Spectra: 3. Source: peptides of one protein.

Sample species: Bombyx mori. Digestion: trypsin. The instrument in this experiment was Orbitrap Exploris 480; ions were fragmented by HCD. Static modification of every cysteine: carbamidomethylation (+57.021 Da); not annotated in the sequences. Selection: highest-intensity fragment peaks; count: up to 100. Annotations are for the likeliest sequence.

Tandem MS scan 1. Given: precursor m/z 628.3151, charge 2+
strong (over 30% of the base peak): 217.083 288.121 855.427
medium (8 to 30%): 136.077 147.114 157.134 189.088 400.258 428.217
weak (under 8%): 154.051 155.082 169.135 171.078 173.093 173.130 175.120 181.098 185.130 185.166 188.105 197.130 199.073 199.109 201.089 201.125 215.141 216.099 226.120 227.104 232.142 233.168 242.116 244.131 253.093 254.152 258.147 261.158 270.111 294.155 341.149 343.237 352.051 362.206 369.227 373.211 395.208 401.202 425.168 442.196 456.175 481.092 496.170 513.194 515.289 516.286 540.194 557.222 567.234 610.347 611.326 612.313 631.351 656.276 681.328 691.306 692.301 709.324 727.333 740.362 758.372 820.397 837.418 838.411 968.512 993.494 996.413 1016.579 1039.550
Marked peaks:
147.114  y1 +K
343.237  y3 +PV
400.258  y4 +G
515.289  y5 +D
758.372  y7 +EN
855.427  y8 +P
428.217  y8++
968.512  y9 +I
1039.550  y10 +A
217.083  b2 +SE
288.121  b3 +A
401.202  b4 +I
740.362  y7-H2O
837.418  y8-H2O
199.073  b2-H2O
270.111  b3-H2O
189.088  a2
373.211  a4
155.082  int(GP)
157.134  int(AI-CO)
169.135  int(PV-CO)
173.093  int(EA-CO)
185.130  int(AI)
197.130  int(PV)
199.109  int(PE-CO)
201.089  int(EA)
227.104  int(PE)
254.152  int(GPV)
341.149  int(PEN)
456.175  int(PEND)
513.194  int(PENDG)
Assignment: SEAIPENDGPVK
Confidence: almost certain, 99%

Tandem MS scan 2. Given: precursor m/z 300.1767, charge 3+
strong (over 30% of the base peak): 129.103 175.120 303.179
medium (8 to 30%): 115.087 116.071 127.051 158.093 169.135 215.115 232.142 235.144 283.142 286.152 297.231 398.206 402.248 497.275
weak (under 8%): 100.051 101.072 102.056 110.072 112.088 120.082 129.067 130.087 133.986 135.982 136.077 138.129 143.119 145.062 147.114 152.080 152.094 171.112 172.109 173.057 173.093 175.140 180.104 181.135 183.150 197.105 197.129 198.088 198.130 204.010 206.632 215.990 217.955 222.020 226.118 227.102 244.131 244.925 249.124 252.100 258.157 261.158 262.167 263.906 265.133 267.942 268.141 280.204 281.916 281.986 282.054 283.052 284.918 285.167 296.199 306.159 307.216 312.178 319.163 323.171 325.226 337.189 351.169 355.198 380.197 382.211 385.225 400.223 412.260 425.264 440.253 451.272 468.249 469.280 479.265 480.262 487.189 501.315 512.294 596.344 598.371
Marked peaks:
175.120  y1 +R
232.142  y2 +G
303.179  y3 +A
152.094  y3++
402.248  y4 +V
501.315  y5 +V
598.371  y6 +P
173.057  b2 +GD
398.206  b4 +KP
497.275  b5 +V
596.344  b6 +V
158.093  y1-NH3
215.115  y2-NH3
285.167  y3-H2O
286.152  y3-NH3
385.225  y4-NH3
283.142  b3-H2O
380.197  b4-H2O
479.265  b5-H2O
145.062  a2
469.280  a5
101.072  int(AG-CO)
129.067  int(AG)
143.119  int(VA-CO)
169.135  int(PV-CO)
171.112  int(VA)
197.129  int(PV)
244.131  int(DK)
296.199  int(PVV)
325.226  int(KPV)
440.253  int(DKPV)
112.088  immonium R-NH3
Assignment: GDKPVVAGR
Confidence: almost certain, 99%

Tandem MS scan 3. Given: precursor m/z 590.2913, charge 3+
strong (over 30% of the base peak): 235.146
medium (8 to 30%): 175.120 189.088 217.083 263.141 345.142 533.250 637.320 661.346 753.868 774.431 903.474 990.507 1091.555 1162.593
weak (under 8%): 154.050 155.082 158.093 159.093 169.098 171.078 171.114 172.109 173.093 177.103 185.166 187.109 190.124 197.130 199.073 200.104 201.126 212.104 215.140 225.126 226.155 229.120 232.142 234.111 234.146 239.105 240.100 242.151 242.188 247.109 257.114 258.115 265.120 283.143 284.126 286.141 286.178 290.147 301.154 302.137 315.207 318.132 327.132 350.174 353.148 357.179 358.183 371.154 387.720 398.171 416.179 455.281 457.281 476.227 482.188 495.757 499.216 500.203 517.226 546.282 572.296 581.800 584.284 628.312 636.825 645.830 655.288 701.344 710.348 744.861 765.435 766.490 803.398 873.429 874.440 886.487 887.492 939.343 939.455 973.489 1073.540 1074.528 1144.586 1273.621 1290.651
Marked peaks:
175.120  y1 +R
290.147  y2 +D
476.227  y3 +W
533.250  y4 +G
661.346  y5 +K
774.431  y6 +L
387.720  y6++
903.474  y7 +E
990.507  y8 +S
495.757  y8++
1091.555  y9 +T
546.282  y9++
1162.593  y10 +A
581.800  y10++
1290.651  y11 +Q
645.830  y11++
710.348  y12++ +E
753.868  y13++ +S
803.398  y14++ +V
263.141  b2 +YV
350.174  b3 +S
158.093  y1-NH3
1073.540  y9-H2O
1074.528  y9-NH3
1144.586  y10-H2O
1273.621  y11-NH3
636.825  y11-H2O++
637.320  y11-NH3++
701.344  y12-H2O++
744.861  y13-H2O++
235.146  a2
584.284  p-H2O+++
155.082  int(AT-H2O)
169.098  int(VS-H2O)
171.078  int(TS-H2O)
172.109  int(QA-CO)
173.093  int(AT)
187.109  int(VS)
189.088  int(TS)
199.073  int(SE-H2O)
200.104  int(QA)
217.083  int(SE)
242.188  int(LK)
283.143  int(QAT-H2O)
301.154  int(QAT)
318.132  int(TSE)
327.132  int(SEQ-H2O)
345.142  int(SEQ)
416.179  int(SEQA)
159.093  immonium W
Assignment: YVSEQATSELKGWDR
Confidence: almost certain, 99%

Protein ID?
Protein disulfide-isomerase (erp57, Q587N3).

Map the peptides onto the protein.
GDKPVVAGR (311-319), SEAIPENDGPVK (355-366), YVSEQATSELKGWDR (466-480).

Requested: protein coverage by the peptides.
Covered: 36 of 491 residues = 7%.